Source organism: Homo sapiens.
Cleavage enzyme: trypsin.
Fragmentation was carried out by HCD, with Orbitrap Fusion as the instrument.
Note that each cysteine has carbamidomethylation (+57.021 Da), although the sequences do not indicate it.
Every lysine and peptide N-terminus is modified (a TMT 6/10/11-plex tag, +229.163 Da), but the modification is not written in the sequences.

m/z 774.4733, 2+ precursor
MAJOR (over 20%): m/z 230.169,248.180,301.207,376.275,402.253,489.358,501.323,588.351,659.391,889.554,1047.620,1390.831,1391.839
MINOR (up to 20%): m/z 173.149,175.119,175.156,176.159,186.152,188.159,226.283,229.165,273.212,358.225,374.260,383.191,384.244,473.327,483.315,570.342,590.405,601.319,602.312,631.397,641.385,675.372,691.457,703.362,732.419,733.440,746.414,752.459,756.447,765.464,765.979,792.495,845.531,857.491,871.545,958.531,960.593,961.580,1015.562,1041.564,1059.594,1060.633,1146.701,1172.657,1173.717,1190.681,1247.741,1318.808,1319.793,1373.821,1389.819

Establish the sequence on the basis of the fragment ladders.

Precursor m/z = 774.4733, charge = 2+, neutral mass = 1546.932 Da.

y ladder from the C-terminus, baseline water + proton = 19.018:
y1 376.275: +357.257 = K(+229.16)
y2 489.358: +113.083 = L/I
y3 590.405: +101.047 = T
y4 691.457: +101.052 = T
y5 792.495: +101.038 = T
y6 889.554: +97.059 = P
y7 960.593: +71.039 = A
y8 1047.620: +87.027 = S
y9 1146.701: +99.081 = V
y10 1247.741: +101.040 = T
Last y ion to MH+: 300.20 = A with the terminal +229.16

b series | from N-terminus | start H+ (1.007):
b1 301.207: +300.200 = A with the terminal +229.16
b2 402.253: +101.046 = T
b3 501.323: +99.070 = V
b4 588.351: +87.028 = S
b5 659.391: +71.040 = A
b6 756.447: +97.056 = P
b7 857.491: +101.044 = T
b8 958.531: +101.040 = T
b9 1059.594: +101.063 = T
How far from the last b ion to MH+ minus water? 470.33 = a gap consistent with K(+229.16) + L/I

ATVSAPTTTLK, calculated mass 1546.934 Da, is the peptide that was matched. The ladders do not distinguish L from I.

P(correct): 99%
What each peak is: [(230.169, "tag ion"), (273.212, "a1"), (301.207, "b1"), (374.260, "a2"), (376.275, "y1"), (384.244, "b2-H2O"), (402.253, "b2"), (473.327, "a3"), (483.315, "b3-H2O"), (489.358, "y2"), (501.323, "b3"), (570.342, "b4-H2O"), (588.351, "b4"), (590.405, "y3"), (631.397, "a5"), (641.385, "b5-H2O"), (659.391, "b5"), (691.457, "y4"), (756.447, "b6"), (765.464, "prec-H2O 2+"), (792.495, "y5"), (857.491, "b7"), (871.545, "y6-H2O"), (889.554, "y6"), (958.531, "b8"), (960.593, "y7"), (1041.564, "b9-H2O"), (1047.620, "y8"), (1059.594, "b9"), (1146.701, "y9"), (1172.657, "b10"), (1247.741, "y10")]